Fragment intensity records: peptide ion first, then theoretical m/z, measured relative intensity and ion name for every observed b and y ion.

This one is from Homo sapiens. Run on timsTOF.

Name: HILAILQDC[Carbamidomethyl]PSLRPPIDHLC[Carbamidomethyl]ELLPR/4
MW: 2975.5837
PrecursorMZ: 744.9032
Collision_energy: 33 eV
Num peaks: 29
251.150 87 b2
364.234 34 b3
385.256 50 y3
435.271 47 b4
450.752 81 y7^2+
498.340 42 y4
519.282 96 y8^2+
548.355 47 b5
576.795 82 y9^2+
627.382 80 y5
661.440 61 b6
681.366 34 b12^2+
730.390 100 y12^2+
787.413 48 y6
789.498 92 b7
808.440 21 y13^2+
900.497 65 y7
904.525 87 b8
957.025 63 y16^2+
970.525 48 b17^2+
1037.040 79 y17^2+
1037.556 46 y8
1039.054 65 b18^2+
1064.556 38 b9
1094.554 27 y18^2+
1158.583 77 y19^2+
1215.125 69 y20^2+
1248.641 84 b11
1307.186 48 y22^2+

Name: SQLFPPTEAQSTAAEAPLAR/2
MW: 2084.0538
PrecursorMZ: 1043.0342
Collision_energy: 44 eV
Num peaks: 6
476.250 100 b4
573.303 64 b5
727.410 52 y7
1512.765 55 y15
1609.818 32 y16
1629.776 39 b16

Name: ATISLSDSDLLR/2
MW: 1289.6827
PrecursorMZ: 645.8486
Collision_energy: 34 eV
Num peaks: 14
373.208 47 b4
401.287 43 y3
486.292 58 b5
516.314 47 y4
603.346 17 y5
688.351 22 b7
718.373 35 y6
775.383 20 b8
805.405 100 y7
890.410 19 b9
918.489 71 y8
1005.521 26 y9
1118.605 61 y10
1219.653 22 y11

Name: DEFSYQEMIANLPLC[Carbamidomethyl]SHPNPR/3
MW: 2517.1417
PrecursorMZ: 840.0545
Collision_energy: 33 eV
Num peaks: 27
245.077 57 b2
354.183 11 y6^2+
392.145 43 b3
479.177 23 b4
483.267 20 y4
539.267 100 y9^2+
595.809 39 y10^2+
642.241 51 b5
652.830 33 y11^2+
688.349 85 y12^2+
707.358 23 y6
744.891 64 y13^2+
770.299 39 b6
810.411 16 y14^2+
867.389 20 y7
874.932 36 y15^2+
899.342 44 b7
938.961 40 y16^2+
1020.493 78 y17^2+
1030.382 41 b8
1064.009 37 y18^2+
1066.974 59 b18^2+
1077.526 28 y9
1137.543 66 y19^2+
1143.466 33 b9
1214.503 22 b10
1441.630 23 b12

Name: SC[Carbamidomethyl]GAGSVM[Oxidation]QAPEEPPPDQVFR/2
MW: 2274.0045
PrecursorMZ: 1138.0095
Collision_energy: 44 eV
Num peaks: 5
322.187 59 y2
858.447 61 y7
955.500 55 y8
965.382 67 b10
1310.638 100 y11

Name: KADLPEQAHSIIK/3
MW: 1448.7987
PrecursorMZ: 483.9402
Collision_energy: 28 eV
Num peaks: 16
260.197 34 y2
334.708 61 y6^2+
428.250 29 b4
460.313 38 y4
463.259 57 y8^2+
511.785 48 y9^2+
539.270 49 b10^2+
568.327 43 y10^2+
595.812 58 b11^2+
597.372 38 y5
652.354 19 b12^2+
654.346 31 b6
661.359 29 y12^2+
668.409 100 y6
782.404 32 b7
796.468 21 y7

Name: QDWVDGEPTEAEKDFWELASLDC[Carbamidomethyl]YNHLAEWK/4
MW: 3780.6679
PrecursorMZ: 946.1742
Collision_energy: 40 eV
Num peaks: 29
244.093 79 b2
333.192 95 y2
430.172 28 b3
449.233 33 y7^2+
529.241 19 b4
533.272 46 y4
610.779 79 y9^2+
644.267 33 b5
668.293 97 y10^2+
701.289 52 b6
724.835 56 y11^2+
768.351 79 y12^2+
783.415 21 y6
800.842 61 b14^2+
803.870 21 y13^2+
830.332 31 b7
860.412 100 y14^2+
874.376 30 b15^2+
897.458 58 y7
927.384 28 b8
1017.973 45 y16^2+
1123.997 35 b19^2+
1149.020 41 y18^2+
1157.475 34 b10
1213.068 45 y19^2+
1220.552 52 y9
1335.579 30 y10
1476.679 57 y24^2+
1535.695 52 y12

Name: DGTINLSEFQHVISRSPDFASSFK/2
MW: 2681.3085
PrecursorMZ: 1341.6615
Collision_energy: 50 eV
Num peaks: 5
701.346 80 b7
977.457 76 b9
985.463 100 y9
1341.643 40 b12
1341.680 44 y12

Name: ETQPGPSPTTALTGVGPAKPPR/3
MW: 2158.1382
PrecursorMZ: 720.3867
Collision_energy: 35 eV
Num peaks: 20
272.172 47 y2
359.156 52 b3
361.719 80 y7^2+
497.319 37 y4
568.357 55 y5
582.348 65 y12^2+
632.872 48 y13^2+
665.409 25 y6
683.396 68 y14^2+
697.315 35 b7
722.431 23 y7
731.922 66 y15^2+
821.499 57 y8
823.965 100 y17^2+
852.476 57 y18^2+
878.521 53 y9
901.002 60 y19^2+
979.568 31 y10
1163.690 77 y12
1462.838 22 y15

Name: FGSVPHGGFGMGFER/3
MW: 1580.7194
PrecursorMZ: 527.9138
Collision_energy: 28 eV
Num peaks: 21
443.714 25 b9^2+
451.230 14 y3
488.250 10 b5
508.251 39 y4
547.745 25 y10^2+
596.272 100 y11^2+
625.309 17 b6
639.292 18 y5
645.806 24 y12^2+
682.331 12 b7
689.322 18 y13^2+
696.313 9 y6
717.833 20 y14^2+
739.352 19 b8
843.382 15 y7
886.421 9 b9
900.403 12 y8
943.442 20 b10
957.425 26 y9
1094.484 8 y10
1191.536 23 y11

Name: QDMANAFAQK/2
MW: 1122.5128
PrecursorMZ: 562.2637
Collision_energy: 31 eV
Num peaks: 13
244.093 43 b2
275.171 66 y2
346.208 90 y3
375.133 45 b3
493.277 35 y4
564.314 21 y5
631.250 27 b6
678.357 62 y6
749.394 100 y7
849.356 34 b8
880.435 37 y8
977.415 27 b9
995.461 20 y9

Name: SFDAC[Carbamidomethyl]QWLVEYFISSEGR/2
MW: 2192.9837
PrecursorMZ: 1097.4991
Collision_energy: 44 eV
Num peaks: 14
421.172 86 b4
535.247 71 y5
581.202 38 b5
648.331 76 y6
709.261 88 b6
795.400 71 y7
895.340 47 b7
958.463 63 y8
1087.505 100 y9
1107.493 48 b9
1186.574 47 y10
1236.535 34 b10
1299.658 75 y11
1399.599 36 b11

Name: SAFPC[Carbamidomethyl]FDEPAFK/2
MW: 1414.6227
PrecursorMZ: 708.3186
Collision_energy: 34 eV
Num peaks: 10
294.181 43 y2
306.145 22 b3
365.218 29 y3
462.271 43 y4
591.314 16 y5
706.341 28 y6
825.324 26 b7
853.409 37 y7
1013.440 16 y8
1110.492 100 y9